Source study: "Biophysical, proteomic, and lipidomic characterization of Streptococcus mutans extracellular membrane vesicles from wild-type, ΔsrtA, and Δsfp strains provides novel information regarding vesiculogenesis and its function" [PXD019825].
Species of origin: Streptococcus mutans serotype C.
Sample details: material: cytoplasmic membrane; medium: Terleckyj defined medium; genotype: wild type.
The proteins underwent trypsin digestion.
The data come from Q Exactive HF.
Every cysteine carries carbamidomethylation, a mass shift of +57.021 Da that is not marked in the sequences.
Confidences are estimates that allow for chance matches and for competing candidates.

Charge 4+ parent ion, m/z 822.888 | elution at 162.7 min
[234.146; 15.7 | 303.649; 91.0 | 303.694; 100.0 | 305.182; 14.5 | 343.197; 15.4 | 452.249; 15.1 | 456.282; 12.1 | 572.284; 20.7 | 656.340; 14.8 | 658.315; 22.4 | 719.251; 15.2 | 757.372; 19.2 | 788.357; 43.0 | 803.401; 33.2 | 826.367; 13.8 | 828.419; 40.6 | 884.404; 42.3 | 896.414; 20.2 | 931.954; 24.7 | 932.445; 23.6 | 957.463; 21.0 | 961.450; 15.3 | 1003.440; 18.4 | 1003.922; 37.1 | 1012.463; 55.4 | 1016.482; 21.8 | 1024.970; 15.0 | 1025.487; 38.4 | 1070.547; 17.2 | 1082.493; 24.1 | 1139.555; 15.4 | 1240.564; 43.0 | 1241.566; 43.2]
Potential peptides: {"VSAERDPEQIDWAADGVEIVLEATGFFASK with a calcium ion in place of two protons (+37.947 Da); the site is not settled": "90%"}
Protein match: Glyceraldehyde-3-phosphate dehydrogenase (gapC, Q8DVV3) | Residues: 74-103 | Taxon: Streptococcus mutans | Observed mass: 3287.523 Da
Interpreted peaks:
[234.146; 15.7 y2 | 303.649; 91.0 unassigned | 303.694; 100.0 unassigned | 305.182; 14.5 y3 | 343.197; 15.4 unassigned | 452.249; 15.1 y4 | 456.282; 12.1 unassigned | 572.284; 20.7 unassigned | 656.340; 14.8 y6 | 658.315; 22.4 b6 | 719.251; 15.2 unassigned | 757.372; 19.2 unassigned | 788.357; 43.0 unassigned | 803.401; 33.2 y15^2+ | 826.367; 13.8 unassigned | 828.419; 40.6 y8 | 884.404; 42.3 b8 | 896.414; 20.2 y17^2+ | 931.954; 24.7 y18^2+ | 932.445; 23.6 unassigned | 957.463; 21.0 y9 | 961.450; 15.3 unassigned | 1003.440; 18.4 unassigned | 1003.922; 37.1 b18^2+ | 1012.463; 55.4 b9 | 1016.482; 21.8 y19-NH3^2+ | 1024.970; 15.0 y19^2+ | 1025.487; 38.4 unassigned | 1070.547; 17.2 y10 | 1082.493; 24.1 y20^2+ | 1139.555; 15.4 unassigned | 1240.564; 43.0 b11 | 1241.566; 43.2 b11 isotope]